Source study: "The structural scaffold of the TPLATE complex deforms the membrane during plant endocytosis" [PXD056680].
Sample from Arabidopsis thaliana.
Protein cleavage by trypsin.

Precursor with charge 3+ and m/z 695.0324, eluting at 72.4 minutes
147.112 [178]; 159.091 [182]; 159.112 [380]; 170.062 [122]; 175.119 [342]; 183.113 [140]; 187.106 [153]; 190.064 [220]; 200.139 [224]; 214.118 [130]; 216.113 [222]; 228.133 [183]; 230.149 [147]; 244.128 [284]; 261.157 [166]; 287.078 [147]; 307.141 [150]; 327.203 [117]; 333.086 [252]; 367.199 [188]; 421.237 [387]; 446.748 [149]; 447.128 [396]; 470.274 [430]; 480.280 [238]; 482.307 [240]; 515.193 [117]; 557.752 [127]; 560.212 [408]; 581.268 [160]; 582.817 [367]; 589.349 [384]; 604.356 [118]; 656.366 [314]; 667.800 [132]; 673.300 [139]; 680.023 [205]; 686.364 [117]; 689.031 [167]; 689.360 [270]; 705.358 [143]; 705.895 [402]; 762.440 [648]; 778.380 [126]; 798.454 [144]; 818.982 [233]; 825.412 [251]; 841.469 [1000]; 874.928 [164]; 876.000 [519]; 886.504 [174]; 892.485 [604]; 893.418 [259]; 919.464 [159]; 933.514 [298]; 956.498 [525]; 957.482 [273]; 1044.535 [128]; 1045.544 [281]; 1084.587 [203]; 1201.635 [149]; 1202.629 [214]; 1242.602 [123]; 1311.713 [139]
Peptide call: [Carbamidomethyl]-C[Carbamidomethyl]DNLLVNLKDPARPIC[Carbamidomethyl]K (90%)
PTMs: carbamidomethylation on the N-terminus, carbamidomethylation on C1 and carbamidomethylation on C16 | Monoisotopic mass: 2082.0714 Da | Precursor mass error: +1.9 ppm | Intensity explained: 50% | Precursor neutral mass: 2082.075 Da | Order not fixed by the main ion series: N7-L8, P11-I15
Peaks accounted for: y1 (147.112) | y2 (307.141) | y7 (841.469) | y7 2+ (421.237) | y8 (956.498) | y9 (1084.587) | y11 (1311.713) | y11 2+ (656.366) | y12 2+ (705.895) | y13 2+ (762.440) | y14 2+ (818.982) | y15 2+ (876.000) | y16 2+ (933.514) | b2 (333.086) | b3 (447.128) | b4 (560.212) | b5 (673.300) | b10 (1242.602) | a1 (190.064) | prec-H2O 3+ (689.031) | prec-NH3 3+ (689.360) | internal NL-CO (200.139) | internal VN (214.118) | internal NL (228.133) | internal KD (244.128) | internal LVN (327.203)